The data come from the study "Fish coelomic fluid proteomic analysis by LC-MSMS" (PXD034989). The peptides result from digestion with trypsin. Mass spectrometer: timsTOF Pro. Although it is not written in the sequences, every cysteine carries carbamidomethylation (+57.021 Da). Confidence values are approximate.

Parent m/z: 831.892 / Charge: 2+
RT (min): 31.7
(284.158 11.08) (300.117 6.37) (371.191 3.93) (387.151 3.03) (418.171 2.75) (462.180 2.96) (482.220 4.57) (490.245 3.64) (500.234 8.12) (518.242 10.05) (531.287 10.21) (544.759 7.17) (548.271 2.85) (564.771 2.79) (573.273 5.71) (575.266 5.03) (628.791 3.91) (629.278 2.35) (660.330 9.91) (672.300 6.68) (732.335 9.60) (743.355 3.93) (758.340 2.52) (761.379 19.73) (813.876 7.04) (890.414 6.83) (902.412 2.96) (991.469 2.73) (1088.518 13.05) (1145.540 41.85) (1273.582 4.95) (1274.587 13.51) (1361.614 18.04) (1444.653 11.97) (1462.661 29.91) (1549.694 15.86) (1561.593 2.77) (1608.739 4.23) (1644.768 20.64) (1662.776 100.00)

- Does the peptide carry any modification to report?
  No, none.

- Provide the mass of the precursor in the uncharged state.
  A neutral mass of 1661.769 Da follows from (m/z − 1.00728) × 2.

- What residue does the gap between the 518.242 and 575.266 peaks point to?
  Gap of 57.024 observed, consistent with residue mass 57.021 for glycine (G).

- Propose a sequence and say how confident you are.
  ISTSEGPTETEENLR
Match probability: 99%

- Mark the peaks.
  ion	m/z
y_4	531.287
y_5	660.330
y_6	761.379
y_7	890.414
y_8	991.469
y_9	1088.518
y_9++	544.759
y_10	1145.540
y_10++	573.273
y_11	1274.587
y_12	1361.614
y_13	1462.661
y_14	1549.694
b_5	518.242
b_6	575.266
b_9	902.412
y_11-H2O++	628.791
y_11-NH3++	629.278
y_12-H2O++	672.300
y_13-H2O	1444.653
b_3-H2O	284.158
b_4-H2O	371.191
b_5-H2O	500.234
precursor	1662.776

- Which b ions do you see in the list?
  b5, b6 and b9.

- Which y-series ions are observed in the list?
  y4, y5, y6, y7, y8, y9, y10, y11, y12, y13 and y14.

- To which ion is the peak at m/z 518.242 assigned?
  The peak at m/z 518.242 is the ion b_5, which here means the first 5 residues (ISTSE), charge 1+.

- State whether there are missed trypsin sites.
  No, none.